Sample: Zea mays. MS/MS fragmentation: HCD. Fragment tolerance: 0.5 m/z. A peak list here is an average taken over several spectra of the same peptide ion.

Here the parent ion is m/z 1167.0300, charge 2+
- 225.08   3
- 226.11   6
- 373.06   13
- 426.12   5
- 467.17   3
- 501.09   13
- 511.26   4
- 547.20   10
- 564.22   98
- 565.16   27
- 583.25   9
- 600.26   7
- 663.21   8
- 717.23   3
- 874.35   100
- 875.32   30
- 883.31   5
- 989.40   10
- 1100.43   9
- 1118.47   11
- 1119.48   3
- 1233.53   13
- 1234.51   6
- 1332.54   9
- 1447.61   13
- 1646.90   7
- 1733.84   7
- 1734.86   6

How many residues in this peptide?
The peptide is 21 residues long.

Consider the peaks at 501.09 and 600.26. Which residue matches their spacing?
The peaks are 99.17 apart, matching valine (V) with residue mass 99.07.

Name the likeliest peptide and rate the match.
GANEEVSSINVDEDPNVPYER [confident]

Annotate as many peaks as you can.
y3	467.17
y4	564.22
y5	663.21
y7	874.35
y8	989.40
y9	1118.47
y10	1233.53
y11	1332.54
y14	1646.90
y15	1733.84
b5	501.09
b6	600.26
b11	1100.43
y4-NH3	547.20
b3-H2O	225.08
b3-NH3	226.11
b6-NH3	583.25
y4 M+1	565.16
y7 M+1	875.32
y9 M+1	1119.48
y10 M+1	1234.51
y15 M+1	1734.86

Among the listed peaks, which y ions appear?
y3, y4, y5, y7, y8, y9, y10, y11, y14 and y15.

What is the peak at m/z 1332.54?
The ion at m/z 1332.54 is y11, corresponding to the last 11 residues (VDEDPNVPYER), charge 1+.